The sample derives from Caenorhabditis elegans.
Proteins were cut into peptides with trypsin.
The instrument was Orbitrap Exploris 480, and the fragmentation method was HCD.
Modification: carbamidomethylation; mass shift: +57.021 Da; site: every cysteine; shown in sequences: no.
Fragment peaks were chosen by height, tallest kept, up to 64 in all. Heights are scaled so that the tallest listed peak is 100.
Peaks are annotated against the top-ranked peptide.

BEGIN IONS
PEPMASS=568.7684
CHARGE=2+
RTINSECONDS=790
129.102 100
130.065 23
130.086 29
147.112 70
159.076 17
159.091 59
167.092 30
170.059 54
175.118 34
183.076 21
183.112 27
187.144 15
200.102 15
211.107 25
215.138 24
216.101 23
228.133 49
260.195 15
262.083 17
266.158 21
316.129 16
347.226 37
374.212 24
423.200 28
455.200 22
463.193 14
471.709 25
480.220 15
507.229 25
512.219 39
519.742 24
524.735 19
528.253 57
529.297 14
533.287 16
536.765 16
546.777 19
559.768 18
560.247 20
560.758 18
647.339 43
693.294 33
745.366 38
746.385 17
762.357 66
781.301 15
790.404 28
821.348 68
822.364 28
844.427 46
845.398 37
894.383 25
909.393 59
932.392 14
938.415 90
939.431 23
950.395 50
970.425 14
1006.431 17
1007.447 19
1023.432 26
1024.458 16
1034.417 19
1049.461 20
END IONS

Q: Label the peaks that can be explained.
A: y1-18 (129.102); y1-17 (130.086); y1 (147.112); b2-17 (211.107); b2 (228.133); y2 (260.195); y3 (347.226); y8-64^2 (423.200); y8^2 (455.200); y9-64^2 (480.220); y9^2 (512.219); y5 (533.287); parent-64^2 (536.765); parent-17^2 (560.247); y7 (762.357); y8-64 (845.398); y8 (909.393); y9 (1023.432)

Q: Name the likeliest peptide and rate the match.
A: LNM[+15.9949]DNGESLK - 99%

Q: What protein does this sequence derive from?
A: Protein unc-112 (unc-112, Q18685), residues 637 to 646.

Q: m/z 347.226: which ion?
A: mz=347.226; ion=y3; description=the last 3 residues (SLK), charge 1+

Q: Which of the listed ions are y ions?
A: y1, y2, y3, y5, y7, y8 and y9.

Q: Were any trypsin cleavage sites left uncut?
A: No, none.